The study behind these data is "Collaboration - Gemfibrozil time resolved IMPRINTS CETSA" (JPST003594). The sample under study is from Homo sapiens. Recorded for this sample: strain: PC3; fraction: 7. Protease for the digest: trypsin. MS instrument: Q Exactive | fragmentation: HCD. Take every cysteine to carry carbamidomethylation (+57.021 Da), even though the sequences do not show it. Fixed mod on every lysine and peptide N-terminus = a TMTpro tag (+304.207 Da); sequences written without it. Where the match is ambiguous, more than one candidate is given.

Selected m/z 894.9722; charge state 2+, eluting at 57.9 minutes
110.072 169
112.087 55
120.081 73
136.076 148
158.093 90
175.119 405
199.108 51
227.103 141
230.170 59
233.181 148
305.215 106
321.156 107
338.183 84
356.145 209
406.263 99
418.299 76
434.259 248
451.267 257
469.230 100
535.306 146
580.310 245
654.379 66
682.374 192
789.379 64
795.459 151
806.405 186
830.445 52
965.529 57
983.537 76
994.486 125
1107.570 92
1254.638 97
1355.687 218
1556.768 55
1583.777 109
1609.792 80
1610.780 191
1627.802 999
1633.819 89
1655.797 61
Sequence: ETFLTSPEELYR
ID confidence: very high
PTMs: only the fixed ones
Mass error: +1.8 ppm
Intensity explained: 65%
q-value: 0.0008
Protein: Activator of 90 kDa heat shock protein ATPase homolog 1 (AHSA1, O95433)
Organism: Homo sapiens
Explained peaks: imm. R-NH3 112.087 | imm. F 120.081 | imm. Y 136.076 | y1-NH3 158.093 | y1 175.119 | PE-CO internal 199.108 | PE internal 227.103 | tag ion 305.215 | y2-NH3 321.156 | y2 338.183 | PEE internal 356.145 | a1 406.263 | b1 434.259 | y3 451.267 | PEEL internal 469.230 | b2 535.306 | y4 580.310 | a3 654.379 | b3 682.374 | y6-NH3 789.379 | b4 795.459 | y6 806.405 | b6-H2O 965.529 | b6 983.537 | y8 994.486 | y9 1107.570 | y10 1254.638 | y11 1355.687